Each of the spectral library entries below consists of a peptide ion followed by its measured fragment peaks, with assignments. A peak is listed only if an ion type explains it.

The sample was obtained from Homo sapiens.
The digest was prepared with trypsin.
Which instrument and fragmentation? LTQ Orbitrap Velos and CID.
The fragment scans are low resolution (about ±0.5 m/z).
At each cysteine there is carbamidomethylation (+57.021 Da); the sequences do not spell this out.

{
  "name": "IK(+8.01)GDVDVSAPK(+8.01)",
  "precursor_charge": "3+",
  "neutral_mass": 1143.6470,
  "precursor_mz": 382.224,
  "peaks": [[410.27,100,"y4"],[636.32,44,"b6"],[318.58,38,"b6^2"],[323.27,34,"y3"],[252.27,15,"y2"],[411.30,15,"y4 iso1"],[637.38,13,"b6 iso1"],[624.37,9,"y6"],[521.24,7,"b5"],[255.34,7,"y5^2"],[250.24,7,"b2"],[137.16,7,"y1-H2O"],[261.20,6,"b5^2"]]
}
Confidence in the match: firm

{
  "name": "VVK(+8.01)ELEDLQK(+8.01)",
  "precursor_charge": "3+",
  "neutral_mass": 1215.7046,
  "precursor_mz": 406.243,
  "peaks": [[509.87,100,"y8^2"],[559.43,69,"y9^2"],[500.95,14,"y8-H2O^2"],[550.43,10,"y9-H2O^2"],[171.15,10,"a2"],[379.36,9,"y3-NH3"],[199.09,5,"b2"],[640.42,5,"y5"],[882.56,5,"y7"],[753.46,2,"y6"]]
}
Confidence in the match: firm

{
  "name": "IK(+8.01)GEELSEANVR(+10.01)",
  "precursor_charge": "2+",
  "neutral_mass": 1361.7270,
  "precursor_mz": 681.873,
  "peaks": [[1113.45,100,"y10"],[625.34,97,"y11^2"],[1114.38,56,"y10 iso1"],[798.38,33,"y7"],[927.40,28,"y8"],[598.28,22,"y5"],[469.31,19,"y4"],[799.48,19,"y7 iso1"],[650.39,14,"a6"],[928.42,10,"y8 iso1"],[565.33,10,"b5"],[765.27,9,"b7"],[1056.43,8,"y9"],[894.40,7,"b8"]]
}
Confidence in the match: firm

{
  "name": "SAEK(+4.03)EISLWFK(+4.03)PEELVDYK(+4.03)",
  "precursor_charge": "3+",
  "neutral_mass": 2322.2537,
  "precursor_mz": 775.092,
  "peaks": [[996.47,100,"y8"],[997.48,65,"y8 iso1"],[952.63,46,"y15^2"],[314.26,27,"y2"],[1048.50,23,"b9"],[862.40,23,"b8"],[888.15,21,"y14^2"],[1049.54,15,"b9 iso1"],[662.40,14,"b6"],[863.54,12,"b8 iso1"],[1195.61,11,"b10"],[1128.62,11,"y9"],[1129.64,8,"y9 iso1"]]
}
Confidence in the match: firm

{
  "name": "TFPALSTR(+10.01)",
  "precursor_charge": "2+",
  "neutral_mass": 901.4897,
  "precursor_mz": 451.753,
  "peaks": [[327.66,100,"y6^2"],[654.36,63,"y6"],[221.12,24,"a2"],[249.14,17,"b2"],[328.26,11,"b3-H2O"],[655.34,11,"y6 iso1"],[557.34,7,"y5"],[373.18,6,"y3"],[486.34,5,"y4"],[530.38,3,"b5"]]
}
Confidence in the match: firm

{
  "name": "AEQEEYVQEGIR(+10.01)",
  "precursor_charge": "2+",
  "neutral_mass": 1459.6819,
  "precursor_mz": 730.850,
  "peaks": [[612.31,100,"y5"],[613.42,44,"y5 iso1"],[874.42,41,"y7"],[484.23,35,"y4"],[849.19,32,"b7"],[1003.53,31,"y8"],[355.35,25,"y3"],[1004.44,17,"y8 iso1"],[1132.56,16,"y9"],[485.30,16,"y4 iso1"],[569.26,13,"b5-H2O"],[587.23,13,"b5"],[595.30,12,"y5-NH3"],[977.51,11,"b8"]]
}
Confidence in the match: firm